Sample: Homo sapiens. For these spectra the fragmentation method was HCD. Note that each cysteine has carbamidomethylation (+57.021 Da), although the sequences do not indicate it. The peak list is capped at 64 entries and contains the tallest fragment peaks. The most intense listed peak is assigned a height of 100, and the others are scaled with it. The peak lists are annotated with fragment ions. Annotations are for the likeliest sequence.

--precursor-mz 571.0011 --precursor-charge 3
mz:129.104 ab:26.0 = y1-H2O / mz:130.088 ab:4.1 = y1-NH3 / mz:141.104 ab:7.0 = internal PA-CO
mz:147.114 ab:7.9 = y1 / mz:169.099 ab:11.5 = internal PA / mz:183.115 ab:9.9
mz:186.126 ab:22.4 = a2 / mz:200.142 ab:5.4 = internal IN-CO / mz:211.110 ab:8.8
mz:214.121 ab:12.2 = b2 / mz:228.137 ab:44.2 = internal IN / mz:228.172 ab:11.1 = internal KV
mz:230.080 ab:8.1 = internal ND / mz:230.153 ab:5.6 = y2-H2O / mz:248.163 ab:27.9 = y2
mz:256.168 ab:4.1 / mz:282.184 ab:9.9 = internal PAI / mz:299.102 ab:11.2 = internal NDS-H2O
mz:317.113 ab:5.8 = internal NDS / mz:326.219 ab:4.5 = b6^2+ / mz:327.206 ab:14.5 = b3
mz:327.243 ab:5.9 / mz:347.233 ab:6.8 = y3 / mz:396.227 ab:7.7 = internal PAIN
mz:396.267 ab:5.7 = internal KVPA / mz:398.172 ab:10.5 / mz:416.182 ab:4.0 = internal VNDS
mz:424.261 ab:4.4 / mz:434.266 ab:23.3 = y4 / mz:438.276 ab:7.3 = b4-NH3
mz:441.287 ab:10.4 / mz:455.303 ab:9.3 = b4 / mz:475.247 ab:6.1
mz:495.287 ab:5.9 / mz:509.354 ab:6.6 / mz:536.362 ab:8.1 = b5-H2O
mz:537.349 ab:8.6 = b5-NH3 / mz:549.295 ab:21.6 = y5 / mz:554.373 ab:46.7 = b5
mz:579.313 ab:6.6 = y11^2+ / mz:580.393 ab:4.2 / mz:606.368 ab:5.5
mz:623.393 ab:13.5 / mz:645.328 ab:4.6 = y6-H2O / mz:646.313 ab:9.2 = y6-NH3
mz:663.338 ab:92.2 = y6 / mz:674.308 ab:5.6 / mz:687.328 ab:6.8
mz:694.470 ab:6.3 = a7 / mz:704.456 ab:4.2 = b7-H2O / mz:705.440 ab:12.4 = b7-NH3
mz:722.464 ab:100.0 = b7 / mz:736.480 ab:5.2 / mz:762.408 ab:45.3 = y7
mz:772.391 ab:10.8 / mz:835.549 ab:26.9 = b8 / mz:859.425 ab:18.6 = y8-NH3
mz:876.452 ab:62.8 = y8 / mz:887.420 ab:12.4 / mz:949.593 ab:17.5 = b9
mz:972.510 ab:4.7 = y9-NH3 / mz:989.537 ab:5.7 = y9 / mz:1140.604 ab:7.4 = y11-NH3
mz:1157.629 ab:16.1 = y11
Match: [+43.0058]-GILKVPAINVNDSVTK - 99%
Modifications: carbamylation on the N-terminus
Formula: C75H131N21O24
Mass error: +8.1 ppm
Backbone bonds with an ion: 14 of 15
From protein: Adenosylhomocysteinase (AHCY, P23526)
Protein's organism: Homo sapiens
Measured neutral mass: 1709.981 Da